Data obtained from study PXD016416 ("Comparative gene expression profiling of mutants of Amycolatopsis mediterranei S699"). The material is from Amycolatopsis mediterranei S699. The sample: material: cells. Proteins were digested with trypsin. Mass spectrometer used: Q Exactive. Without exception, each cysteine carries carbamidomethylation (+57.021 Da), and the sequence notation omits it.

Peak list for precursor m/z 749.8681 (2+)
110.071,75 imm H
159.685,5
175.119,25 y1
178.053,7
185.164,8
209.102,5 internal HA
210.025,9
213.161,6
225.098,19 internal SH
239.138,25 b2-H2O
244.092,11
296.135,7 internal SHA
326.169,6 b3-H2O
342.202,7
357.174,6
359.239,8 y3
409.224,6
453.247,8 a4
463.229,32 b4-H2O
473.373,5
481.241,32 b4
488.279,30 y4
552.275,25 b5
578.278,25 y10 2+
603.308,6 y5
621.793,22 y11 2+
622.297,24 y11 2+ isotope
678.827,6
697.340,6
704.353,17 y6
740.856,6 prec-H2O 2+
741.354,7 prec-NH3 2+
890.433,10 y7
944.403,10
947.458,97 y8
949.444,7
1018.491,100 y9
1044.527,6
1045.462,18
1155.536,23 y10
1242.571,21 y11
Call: (ac)-TISHAGWTDELAR
Reliability: 0.99
Chemical formula: C65H99N19O22
Calculated mass: 1497.7212 Da
Mass error: +0.3 ppm
Organism: Amycolatopsis mediterranei
Observed mass: 1497.722 Da